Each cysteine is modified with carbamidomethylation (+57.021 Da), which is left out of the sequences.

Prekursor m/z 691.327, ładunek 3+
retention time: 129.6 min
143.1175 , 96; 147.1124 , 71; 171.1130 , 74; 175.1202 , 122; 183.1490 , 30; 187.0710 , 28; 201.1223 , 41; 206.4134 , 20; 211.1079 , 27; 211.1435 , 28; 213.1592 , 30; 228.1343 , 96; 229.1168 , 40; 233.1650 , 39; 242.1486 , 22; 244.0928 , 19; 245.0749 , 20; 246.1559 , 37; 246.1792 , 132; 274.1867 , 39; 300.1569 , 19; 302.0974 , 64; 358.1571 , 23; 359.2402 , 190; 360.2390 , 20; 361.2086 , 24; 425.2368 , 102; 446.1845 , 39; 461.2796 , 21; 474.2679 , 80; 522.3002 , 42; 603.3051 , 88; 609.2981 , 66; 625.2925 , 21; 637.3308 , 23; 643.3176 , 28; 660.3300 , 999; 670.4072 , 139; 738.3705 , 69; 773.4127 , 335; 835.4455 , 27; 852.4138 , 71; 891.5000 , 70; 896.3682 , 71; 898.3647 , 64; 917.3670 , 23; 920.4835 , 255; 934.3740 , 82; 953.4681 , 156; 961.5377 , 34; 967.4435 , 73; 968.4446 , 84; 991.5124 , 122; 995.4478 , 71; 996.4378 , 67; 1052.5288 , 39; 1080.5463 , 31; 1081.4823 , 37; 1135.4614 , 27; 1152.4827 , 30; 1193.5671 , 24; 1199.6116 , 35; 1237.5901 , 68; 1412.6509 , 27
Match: TTNEMLDEFAFLGEDLAR
ID confidence: confident, 99%
Theoretical neutral mass: 2070.9568 Da
Intensity explained: 58%
Bond coverage: 11 of 17
Source protein: DNA polymerase III PolC-type (polC, Q8DWE0)
Position in protein: 787-804
Protein's organism: Streptococcus mutans
Measured neutral mass: 2070.959 Da
Labelled peaks:
143.1175 internal LG-CO
171.1130 internal LG
175.1202 y1
187.0710 internal GE
201.1223 internal LD-CO
229.1168 internal LD
244.0928 internal NE
245.0749 internal DE
246.1559 y2
300.1569 internal LGE
302.0974 internal GED
358.1571 internal LDE
359.2402 y3
446.1845 b4
474.2679 y4
603.3051 y5
660.3300 y6
773.4127 y7
917.3670 b8-NH3
920.4835 y8
934.3740 b8
991.5124 y9
1135.4614 b10-NH3
1152.4827 b10
1412.6509 b12

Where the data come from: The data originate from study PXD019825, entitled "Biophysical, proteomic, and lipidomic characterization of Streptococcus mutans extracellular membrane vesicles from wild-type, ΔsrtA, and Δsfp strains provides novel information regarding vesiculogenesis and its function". Organism of origin: Streptococcus mutans serotype C. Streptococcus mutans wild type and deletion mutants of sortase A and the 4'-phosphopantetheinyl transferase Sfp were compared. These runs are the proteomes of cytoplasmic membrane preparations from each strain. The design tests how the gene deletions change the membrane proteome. Conditions of this sample: material: cytoplasmic membrane; medium: Terleckyj defined medium; genotype: srtA deletion. Protein cleavage by trypsin. Data acquired on Q Exactive HF.